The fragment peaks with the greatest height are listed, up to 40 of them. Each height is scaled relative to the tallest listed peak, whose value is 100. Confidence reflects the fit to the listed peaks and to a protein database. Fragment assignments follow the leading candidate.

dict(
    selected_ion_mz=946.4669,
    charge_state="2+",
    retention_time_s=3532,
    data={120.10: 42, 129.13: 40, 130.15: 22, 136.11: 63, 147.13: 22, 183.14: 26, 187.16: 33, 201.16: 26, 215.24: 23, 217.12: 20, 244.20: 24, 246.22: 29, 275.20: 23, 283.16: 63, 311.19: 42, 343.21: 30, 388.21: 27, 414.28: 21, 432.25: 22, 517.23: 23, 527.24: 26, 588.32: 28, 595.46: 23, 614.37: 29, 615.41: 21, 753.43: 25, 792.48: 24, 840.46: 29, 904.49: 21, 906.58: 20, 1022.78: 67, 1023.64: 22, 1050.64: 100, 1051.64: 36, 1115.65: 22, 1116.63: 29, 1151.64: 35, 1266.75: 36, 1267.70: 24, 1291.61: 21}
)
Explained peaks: 129.13 y1-H2O+, 136.11 Y immonium, 147.13 y1+, 246.22 y2+, 283.16 a2+, 311.19 b2+, 414.28 y4-H2O+, 432.25 y4+, 527.24 b4+, 595.46 y5+, 753.43 y7+, 840.46 y8+, 1050.64 y10+, 1051.64 y10+ iso1, 1151.64 y11+, 1266.75 y12+, 1267.70 y12+ iso1
Shortlist:
- FYTDVDTPLSGTYSVVK	0.99
Modified residues: none | Formula: C87H130N18O29 | Theoretical neutral mass: 1890.9251 Da | Intensity explained: 51% | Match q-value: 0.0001 | Species: Exaiptasia diaphana | Precursor neutral mass: 1890.919 Da | Stretches of unproven order: F1-Y2, T3-D4, P8-L9, G11-T12, S14-V15

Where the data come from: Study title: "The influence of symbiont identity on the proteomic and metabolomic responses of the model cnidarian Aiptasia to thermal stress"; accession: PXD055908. Sample from Exaiptasia diaphana. Sample details: material: host tissue fraction (symbionts removed). The enzyme used for digestion was trypsin. Spectra were recorded on Orbitrap Fusion Lumos using HCD fragmentation. Fragment tolerance: 0.5 m/z.